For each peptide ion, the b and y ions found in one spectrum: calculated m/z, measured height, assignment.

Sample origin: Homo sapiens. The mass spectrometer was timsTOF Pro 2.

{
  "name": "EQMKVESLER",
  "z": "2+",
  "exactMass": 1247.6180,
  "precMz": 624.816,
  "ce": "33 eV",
  "m_z": [389.149, 504.278, 616.312, 633.320, 732.389, 745.355, 860.484, 991.524, 1119.583],
  "abundance": [433, 599, 666, 999, 899, 383, 849, 183, 949],
  "label": ["b_3", "y_4", "b_5", "y_5", "y_6", "b_6", "y_7", "y_8", "y_9"]
}

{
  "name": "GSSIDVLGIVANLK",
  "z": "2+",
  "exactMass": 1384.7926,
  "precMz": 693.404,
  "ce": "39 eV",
  "m_z": [374.240, 445.277, 460.204, 544.345, 657.429, 714.451, 729.378, 827.535, 926.603, 1041.630],
  "abundance": [677, 451, 886, 999, 790, 886, 419, 516, 370, 177],
  "label": ["y_3", "y_4", "b_5", "y_5", "y_6", "y_7", "b_8", "y_8", "y_9", "y_10"]
}

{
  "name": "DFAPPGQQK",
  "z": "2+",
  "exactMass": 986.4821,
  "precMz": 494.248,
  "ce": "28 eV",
  "m_z": [263.103, 334.140, 431.193, 460.251, 557.304, 654.357, 725.394],
  "abundance": [189, 199, 137, 265, 440, 999, 369],
  "label": ["b_2", "b_3", "b_4", "y_4", "y_5", "y_6", "y_7"]
}

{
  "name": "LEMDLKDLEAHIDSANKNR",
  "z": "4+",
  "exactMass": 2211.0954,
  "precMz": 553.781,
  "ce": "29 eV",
  "m_z": [243.134, 289.162, 345.188, 402.702, 417.257, 459.244, 489.201, 527.773, 531.300, 563.292, 602.337, 627.813, 684.355, 689.369, 741.868, 804.396, 805.890, 805.916, 845.407, 862.458, 917.480, 919.971, 1054.539, 1125.576, 1158.571],
  "abundance": [666, 602, 807, 500, 269, 448, 474, 909, 679, 397, 999, 922, 320, 141, 563, 768, 371, 128, 128, 640, 128, 986, 346, 166, 269],
  "label": ["b_2", "y_2", "y_6^2+", "y_7^2+", "y_3", "y_8^2+", "b_4", "y_9^2+", "y_4", "y_10^2+", "y_5", "y_11^2+", "y_12^2+", "y_6", "y_13^2+", "y_7", "b_14^2+", "y_14^2+", "b_7", "y_15^2+", "y_8", "y_16^2+", "y_9", "y_10", "b_10"]
}

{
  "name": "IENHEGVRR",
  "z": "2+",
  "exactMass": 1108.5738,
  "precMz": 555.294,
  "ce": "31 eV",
  "m_z": [331.220, 357.177, 487.310, 494.236, 616.353, 623.278, 935.469],
  "abundance": [328, 671, 359, 156, 687, 656, 999],
  "label": ["y_2", "b_3", "y_4", "b_4", "y_5", "b_5", "b_8"]
}

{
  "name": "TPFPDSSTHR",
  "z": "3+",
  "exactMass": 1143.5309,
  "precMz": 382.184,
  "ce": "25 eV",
  "m_z": [294.148, 312.178, 346.176, 400.188, 413.226, 500.258, 587.290, 702.317, 799.369, 946.438],
  "abundance": [999, 223, 384, 100, 384, 653, 561, 792, 661, 169],
  "label": ["y_5^2+", "y_2", "b_3", "y_7^2+", "y_3", "y_4", "y_5", "y_6", "y_7", "y_8"]
}

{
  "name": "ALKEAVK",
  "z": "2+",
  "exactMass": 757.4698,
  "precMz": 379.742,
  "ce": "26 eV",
  "m_z": [246.181, 317.218, 442.266, 446.261, 513.303, 574.356, 687.440],
  "abundance": [291, 554, 563, 563, 554, 999, 409],
  "label": ["y_2", "y_3", "b_4", "y_4", "b_5", "y_5", "y_6"]
}

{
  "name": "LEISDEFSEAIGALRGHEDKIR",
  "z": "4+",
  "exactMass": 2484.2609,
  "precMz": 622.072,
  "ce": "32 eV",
  "m_z": [243.134, 356.218, 416.298, 505.778, 531.325, 562.320, 597.839, 626.349, 660.367, 682.891, 718.410, 782.931, 797.426, 826.447, 854.448, 899.982, 964.503, 1022.016, 1050.463, 1065.532, 1364.776],
  "abundance": [131, 434, 676, 333, 434, 313, 696, 837, 252, 847, 888, 484, 111, 999, 222, 948, 333, 333, 252, 313, 313],
  "label": ["b_2", "b_3", "y_3", "y_8^2+", "y_4", "y_9^2+", "y_10^2+", "y_11^2+", "y_5", "y_12^2+", "y_13^2+", "y_14^2+", "y_6", "y_15^2+", "y_7", "y_16^2+", "y_17^2+", "y_18^2+", "b_9", "y_19^2+", "y_12"]
}